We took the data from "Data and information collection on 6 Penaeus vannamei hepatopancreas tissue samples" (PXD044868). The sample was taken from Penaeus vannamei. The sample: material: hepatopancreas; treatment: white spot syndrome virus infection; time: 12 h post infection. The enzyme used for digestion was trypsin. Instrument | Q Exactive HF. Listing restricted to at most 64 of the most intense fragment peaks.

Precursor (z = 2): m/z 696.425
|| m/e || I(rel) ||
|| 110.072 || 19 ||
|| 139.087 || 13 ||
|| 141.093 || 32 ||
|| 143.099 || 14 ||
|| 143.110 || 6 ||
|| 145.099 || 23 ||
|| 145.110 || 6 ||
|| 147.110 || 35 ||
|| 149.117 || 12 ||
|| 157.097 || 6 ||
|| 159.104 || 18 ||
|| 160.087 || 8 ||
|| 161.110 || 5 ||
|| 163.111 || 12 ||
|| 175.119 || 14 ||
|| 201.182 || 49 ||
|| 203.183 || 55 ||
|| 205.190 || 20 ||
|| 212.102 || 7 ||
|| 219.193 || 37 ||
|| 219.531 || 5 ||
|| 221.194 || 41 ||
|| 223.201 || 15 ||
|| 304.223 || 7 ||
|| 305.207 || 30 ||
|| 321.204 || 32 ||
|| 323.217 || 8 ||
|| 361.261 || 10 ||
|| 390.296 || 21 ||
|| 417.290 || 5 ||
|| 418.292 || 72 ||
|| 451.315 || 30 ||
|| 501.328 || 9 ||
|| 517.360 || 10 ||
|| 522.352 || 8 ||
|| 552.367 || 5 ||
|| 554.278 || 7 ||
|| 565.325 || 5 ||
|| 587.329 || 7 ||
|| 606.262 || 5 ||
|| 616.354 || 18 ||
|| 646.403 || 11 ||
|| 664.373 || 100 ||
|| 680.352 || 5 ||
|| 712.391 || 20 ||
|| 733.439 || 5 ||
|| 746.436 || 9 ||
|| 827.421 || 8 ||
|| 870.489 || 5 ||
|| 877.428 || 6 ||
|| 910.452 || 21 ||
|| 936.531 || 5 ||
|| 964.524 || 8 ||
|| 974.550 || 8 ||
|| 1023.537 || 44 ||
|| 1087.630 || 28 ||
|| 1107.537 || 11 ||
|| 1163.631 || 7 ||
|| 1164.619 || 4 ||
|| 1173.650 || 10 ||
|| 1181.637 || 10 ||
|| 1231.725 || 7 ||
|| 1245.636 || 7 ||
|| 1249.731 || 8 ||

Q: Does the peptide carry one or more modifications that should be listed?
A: Yes. Reportable: an iTRAQ 8-plex tag on the N-terminus and an iTRAQ 8-plex tag on K7.

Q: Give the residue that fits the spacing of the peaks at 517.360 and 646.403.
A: Observed 129.043, residue mass 129.043, matched to glutamate (E).

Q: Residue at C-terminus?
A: That is lysine (K).

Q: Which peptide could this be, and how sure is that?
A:
1) [iTRAQ8plex]-LVESHAK[iTRAQ8plex]: almost certain, 99%

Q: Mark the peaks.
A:
imm H	110.07
a1	390.30
b1	418.29
y1	451.32
b2	517.36
y2	522.35
b3	646.40
b4	733.44
y4	746.44
b5	870.49
y6	974.55

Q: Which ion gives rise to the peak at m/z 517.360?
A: That peak, m/z 517.360, is b2: the first 2 residues (LV), charge 1+.

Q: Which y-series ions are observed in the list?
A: y1, y2, y4 and y6.